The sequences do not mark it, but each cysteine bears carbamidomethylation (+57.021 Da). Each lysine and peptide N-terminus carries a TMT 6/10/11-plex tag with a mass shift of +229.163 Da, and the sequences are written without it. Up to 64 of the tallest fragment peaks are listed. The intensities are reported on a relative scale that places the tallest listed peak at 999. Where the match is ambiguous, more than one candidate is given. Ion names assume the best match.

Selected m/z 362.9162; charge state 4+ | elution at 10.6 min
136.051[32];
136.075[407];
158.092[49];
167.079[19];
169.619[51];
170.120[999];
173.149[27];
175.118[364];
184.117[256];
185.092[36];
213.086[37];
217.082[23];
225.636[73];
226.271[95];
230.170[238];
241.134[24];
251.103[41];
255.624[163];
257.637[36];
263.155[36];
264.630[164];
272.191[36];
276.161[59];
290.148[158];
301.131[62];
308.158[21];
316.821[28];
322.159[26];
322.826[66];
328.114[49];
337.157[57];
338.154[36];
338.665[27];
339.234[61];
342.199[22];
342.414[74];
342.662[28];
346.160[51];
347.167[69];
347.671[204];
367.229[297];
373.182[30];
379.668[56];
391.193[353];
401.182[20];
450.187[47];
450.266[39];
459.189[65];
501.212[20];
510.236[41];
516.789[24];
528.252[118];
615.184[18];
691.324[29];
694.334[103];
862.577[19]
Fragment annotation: 175.118 (y1 +R), 290.148 (y2 +D), 391.193 (y3 +T), 528.252 (y4 +H), 264.630 (y4²⁺), 691.324 (y5 +Y), 346.160 (y5²⁺), 367.229 (b1 +H), 184.117 (b1²⁺), 257.637 (b2²⁺ +M[Oxidation]), 322.159 (b3²⁺ +E), 379.668 (b4²⁺ +D), 158.092 (y1-NH3), 373.182 (y3-H2O), 510.236 (y4-H2O), 255.624 (y4-H2O²⁺), 337.157 (y5-H2O²⁺), 459.189 (y7-H2O²⁺), 450.266 (b2-CH4SO), 694.334 (b4-CH4SO), 339.234 (a1), 217.082 (internal TD), 301.131 (internal YH), 136.075 (imm. Y), 230.170 (whole tag)
Match: HM[Oxidation]EDYHTDR
How sure: 0.99
Close rivals: none close
Precursor error: +0.3 ppm | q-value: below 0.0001 | Protein: Rho guanine nucleotide exchange factor 7 (ARHGEF7, Q14155) | Organism: Homo sapiens

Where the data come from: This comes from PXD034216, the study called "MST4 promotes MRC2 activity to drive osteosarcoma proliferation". The sample was sourced from Homo sapiens. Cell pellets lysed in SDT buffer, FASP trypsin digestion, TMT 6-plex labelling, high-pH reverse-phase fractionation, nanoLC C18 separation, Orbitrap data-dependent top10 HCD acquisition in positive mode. The sample: strain: SaOS-2; material: osteosarcoma cells; tmt mix: MST4 overexpression and empty vector control, three replicates each. Digest: trypsin. Fragmentation by HCD; spectra measured on Orbitrap Fusion.